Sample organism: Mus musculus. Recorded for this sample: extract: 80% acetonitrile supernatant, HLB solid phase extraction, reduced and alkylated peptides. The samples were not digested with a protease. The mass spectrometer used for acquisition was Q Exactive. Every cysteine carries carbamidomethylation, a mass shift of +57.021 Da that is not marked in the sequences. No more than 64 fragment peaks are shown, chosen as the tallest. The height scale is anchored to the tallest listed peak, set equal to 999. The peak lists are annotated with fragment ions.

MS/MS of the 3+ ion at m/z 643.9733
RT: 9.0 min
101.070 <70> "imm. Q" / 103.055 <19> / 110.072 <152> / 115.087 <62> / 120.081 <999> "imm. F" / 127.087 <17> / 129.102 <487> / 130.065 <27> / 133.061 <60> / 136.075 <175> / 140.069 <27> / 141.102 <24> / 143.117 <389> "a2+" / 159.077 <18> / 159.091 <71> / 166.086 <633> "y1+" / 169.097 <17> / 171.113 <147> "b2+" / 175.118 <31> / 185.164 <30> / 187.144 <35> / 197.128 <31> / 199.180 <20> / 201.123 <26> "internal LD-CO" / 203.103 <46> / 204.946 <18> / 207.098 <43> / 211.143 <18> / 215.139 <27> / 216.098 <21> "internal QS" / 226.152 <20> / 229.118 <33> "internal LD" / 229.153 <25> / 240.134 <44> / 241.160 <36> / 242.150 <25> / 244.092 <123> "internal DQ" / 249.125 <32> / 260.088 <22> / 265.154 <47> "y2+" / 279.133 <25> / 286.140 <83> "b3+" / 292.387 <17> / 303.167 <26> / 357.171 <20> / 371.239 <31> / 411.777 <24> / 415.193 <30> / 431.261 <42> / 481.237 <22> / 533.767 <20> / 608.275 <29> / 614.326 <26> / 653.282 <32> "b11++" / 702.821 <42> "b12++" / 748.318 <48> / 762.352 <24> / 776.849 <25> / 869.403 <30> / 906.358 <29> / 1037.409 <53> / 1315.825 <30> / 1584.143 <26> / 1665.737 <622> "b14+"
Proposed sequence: GLDQSKMNCDRVFNVF
Chance of being right: 0.90
Modifications: only the fixed ones | Formula: C82H128N24O26S2 | Theoretical neutral mass: 1928.8873 Da | Precursor mass error: +5.6 ppm | Share of listed intensity explained: 59% | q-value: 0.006 | Taxon: Mus musculus